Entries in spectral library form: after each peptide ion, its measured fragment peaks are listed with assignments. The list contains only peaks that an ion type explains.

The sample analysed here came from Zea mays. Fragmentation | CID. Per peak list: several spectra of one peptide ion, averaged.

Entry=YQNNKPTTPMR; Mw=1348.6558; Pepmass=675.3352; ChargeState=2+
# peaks
{292.124, 69} <b2+>
{357.185, 46} <internal-NNK>
{403.205, 83} <y3+>
{404.213, 20} <y3+ isotope>
{503.181, 40} <b4-NH3+>
{504.251, 66} <y4+>
{520.209, 94} <b4+>
{529.767, 113} <y9++>
{585.286, 53} <y10-NH3++>
{593.795, 83} <y10++>
{605.296, 56} <y5+>
{648.298, 130} <b5+>
{666.319, 95} <precursor-H2O++>
{666.814, 264} <precursor-NH3++>
{702.350, 999} <y6+>
{830.448, 113} <y7+>
{927.468, 38} <y8-NH3+>
{929.440, 21} <b8-H2O+>
{944.488, 109} <y8+>
{947.451, 72} <b8+>
{1041.507, 52} <y9-NH3+>
{1058.531, 189} <y9+>
{1175.539, 35} <b10+>
END
Posterior probability: 0.99

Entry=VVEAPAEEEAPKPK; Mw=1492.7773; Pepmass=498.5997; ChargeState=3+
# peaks
{244.160, 194} <y2+>
{328.180, 123} <b3+>
{372.253, 74} <y3+>
{399.217, 79} <b4+>
{469.305, 370} <y4+>
{539.273, 128} <y10-H2O++>
{540.342, 273} <y5+>
{548.280, 999} <y10++>
{583.797, 255} <y11++>
{639.314, 125} <y12-H2O++>
{648.318, 166} <y12++>
{651.372, 74} <y6-H2O+>
{669.383, 316} <y6+>
{697.852, 89} <y13++>
{780.415, 82} <y7-H2O+>
{798.425, 401} <y7+>
{825.386, 45} <b8+>
{909.455, 87} <y8-H2O+>
{927.466, 386} <y8+>
{998.502, 371} <y9+>
{1095.554, 292} <y10+>
{1166.588, 53} <y11+>
END
Posterior probability: 0.99

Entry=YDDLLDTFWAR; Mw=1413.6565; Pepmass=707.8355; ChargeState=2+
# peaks
{251.097, 59} <a2+>
{279.092, 78} <b2+>
{344.138, 57} <internal-DDL>
{376.108, 22} <b3-H2O+>
{394.117, 671} <b3+>
{415.202, 16} <y3-NH3+>
{432.229, 108} <y3+>
{479.206, 197} <a4+>
{507.200, 216} <b4+>
{579.294, 172} <y4+>
{592.287, 101} <a5+>
{620.284, 71} <b5+>
{680.340, 351} <y5+>
{698.822, 29} <precursor-H2O++>
{735.308, 42} <b6+>
{777.358, 53} <y6-H2O+>
{795.367, 999} <y6+>
{818.346, 17} <b7-H2O+>
{836.356, 26} <b7+>
{890.440, 41} <y7-H2O+>
{908.450, 785} <y7+>
{1021.533, 165} <y8+>
{1136.559, 229} <y9+>
{1251.585, 130} <y10+>
END
Posterior probability: 0.99

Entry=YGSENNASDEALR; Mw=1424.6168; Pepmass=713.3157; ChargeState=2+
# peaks
{290.104, 80} <b3-H2O+>
{308.118, 106} <b3+>
{331.120, 87} <internal-SEN>
{359.236, 98} <y3+>
{419.145, 136} <b4-H2O+>
{437.158, 170} <b4+>
{488.273, 190} <y4+>
{523.205, 151} <a5+>
{533.190, 130} <b5-H2O+>
{534.179, 93} <b5-NH3+>
{551.198, 258} <b5+>
{594.751, 82} <y11-NH3++>
{603.262, 217} <y11++>
{603.296, 253} <y5+>
{631.769, 112} <y12++>
{648.215, 169} <b6-NH3+>
{665.243, 115} <b6+>
{690.331, 999} <y6+>
{704.295, 420} <precursor-H2O++>
{704.794, 518} <precursor-NH3++>
{719.250, 215} <b7-NH3+>
{736.279, 116} <b7+>
{761.367, 642} <y7+>
{858.384, 79} <y8-NH3+>
{972.426, 63} <y9-NH3+>
{989.452, 423} <y9+>
{1101.469, 45} <y10-NH3+>
{1118.490, 143} <y10+>
{1205.519, 76} <y11+>
END
Posterior probability: 0.99

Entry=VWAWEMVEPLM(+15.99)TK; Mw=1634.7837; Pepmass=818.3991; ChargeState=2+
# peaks
{258.154, 222} <a2+>
{286.148, 473} <b2+>
{316.124, 69} <internal-WE>
{357.186, 557} <b3+>
{387.161, 113} <internal-AWE>
{395.190, 87} <y3+>
{444.195, 135} <internal-WAW>
{447.157, 40} <internal-WEM>
{515.268, 280} <a4+>
{516.264, 82} <a4+ isotope>
{518.202, 70} <internal-AWEM>
{541.324, 146} <y5-CH4SO+>
{543.259, 242} <b4+>
{546.231, 46} <internal-WEMV>
{573.237, 99} <internal-WAWE>
{587.312, 81} <y5-H2O+>
{605.323, 999} <y5+>
{631.786, 70} <y10-NH3++>
{640.297, 45} <y10++>
{644.310, 80} <a5+>
{670.367, 98} <y6-CH4SO+>
{672.305, 436} <b5+>
{675.816, 40} <y11++>
{676.313, 47} <y11++ isotope>
{716.351, 227} <y6-H2O+>
{734.366, 715} <y6+>
{760.342, 116} <y12-NH3++>
{768.854, 100} <y12++>
{769.357, 131} <y12++ isotope>
{769.436, 57} <y7-CH4SO+>
{775.347, 96} <a6+>
{803.344, 289} <b6+>
{809.881, 49} <precursor-NH3++>
{810.378, 70} <precursor-NH3++ isotope>
{833.433, 666} <y7+>
{874.414, 55} <a7+>
{900.471, 87} <y8-CH4SO+>
{902.416, 139} <b7+>
{964.470, 718} <y8+>
{1029.520, 129} <y9-CH4SO+>
{1031.450, 104} <b8+>
{1032.460, 123} <b8+ isotope>
{1075.498, 52} <y9-H2O+>
{1076.507, 64} <y9-H2O+ isotope>
{1093.513, 679} <y9+>
{1215.594, 57} <y10-CH4SO+>
{1279.592, 429} <y10+>
{1350.629, 305} <y11+>
END
Posterior probability: 0.99

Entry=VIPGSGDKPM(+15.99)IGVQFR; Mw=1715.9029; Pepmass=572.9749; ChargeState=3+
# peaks
{185.160, 102} <a2+>
{414.159, 144} <internal-PGSGD>
{450.231, 59} <y3+>
{482.248, 84} <y8++>
{502.248, 723} <y14+++>
{514.294, 70} <y9-CH4SO++>
{546.299, 141} <y9++>
{547.307, 163} <b11-H2O++>
{549.315, 94} <y4+>
{606.334, 174} <y5+>
{632.320, 224} <y11++>
{666.842, 69} <y12-H2O++>
{675.845, 317} <y12++>
{695.841, 172} <y13-NH3++>
{704.342, 522} <y13++>
{719.425, 80} <y6+>
{720.869, 56} <y14-CH4SO++>
{744.356, 168} <y14-NH3++>
{752.872, 636} <y14++>
{753.376, 999} <y14++ isotope>
{866.446, 68} <y7+>
{899.497, 278} <y8-CH4SO+>
{963.495, 110} <y8+>
{1091.619, 90} <y9+>
END
Posterior probability: 0.99